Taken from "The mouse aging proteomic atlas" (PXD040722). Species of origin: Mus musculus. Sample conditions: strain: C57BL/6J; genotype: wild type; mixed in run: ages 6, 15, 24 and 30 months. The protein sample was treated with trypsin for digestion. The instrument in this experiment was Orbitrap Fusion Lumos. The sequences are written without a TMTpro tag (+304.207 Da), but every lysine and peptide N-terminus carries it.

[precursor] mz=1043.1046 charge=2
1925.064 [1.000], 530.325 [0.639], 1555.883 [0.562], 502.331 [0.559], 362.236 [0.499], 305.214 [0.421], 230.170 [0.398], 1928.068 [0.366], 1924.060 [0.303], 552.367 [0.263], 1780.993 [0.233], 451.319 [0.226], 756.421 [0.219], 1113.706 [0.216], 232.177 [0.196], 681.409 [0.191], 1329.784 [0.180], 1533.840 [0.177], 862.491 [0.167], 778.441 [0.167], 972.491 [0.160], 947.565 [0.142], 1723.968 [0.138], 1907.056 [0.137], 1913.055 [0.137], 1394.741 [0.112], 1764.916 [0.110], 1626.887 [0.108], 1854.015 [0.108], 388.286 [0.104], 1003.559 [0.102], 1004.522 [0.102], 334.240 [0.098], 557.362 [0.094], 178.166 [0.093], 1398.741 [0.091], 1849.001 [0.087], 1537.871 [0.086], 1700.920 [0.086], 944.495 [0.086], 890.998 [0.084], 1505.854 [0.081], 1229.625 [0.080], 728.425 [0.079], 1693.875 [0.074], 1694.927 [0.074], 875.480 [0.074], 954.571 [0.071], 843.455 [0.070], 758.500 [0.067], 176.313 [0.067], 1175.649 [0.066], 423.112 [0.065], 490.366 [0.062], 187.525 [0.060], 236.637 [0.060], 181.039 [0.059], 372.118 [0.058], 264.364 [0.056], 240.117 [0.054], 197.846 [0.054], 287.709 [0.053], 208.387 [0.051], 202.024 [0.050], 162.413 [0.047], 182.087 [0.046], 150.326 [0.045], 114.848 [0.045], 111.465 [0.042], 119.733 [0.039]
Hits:
1. GPAPESEKETK, 99%
Explained intensity: 49%
Bond coverage: 8 of 10
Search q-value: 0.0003
Measured neutral mass: 2084.195 Da
Order not fixed by the main ion series: P2-A3, P4-E5
Labelled peaks: {"530.325": "b3", "1555.883": "y8", "502.331": "a3", "362.236": "b1", "305.214": "whole tag", "552.367": "y2", "451.319": "y1", "756.421": "b5", "1113.706": "y4", "681.409": "y3", "1329.784": "y6", "1533.840": "b9", "862.491": "y10++", "778.441": "y8++", "972.491": "b7", "1723.968": "y10", "1004.522": "int. PESEKE", "334.240": "a1", "1537.871": "y8-H2O", "944.495": "a7", "728.425": "a5", "875.480": "int. PESEK", "843.455": "b6"}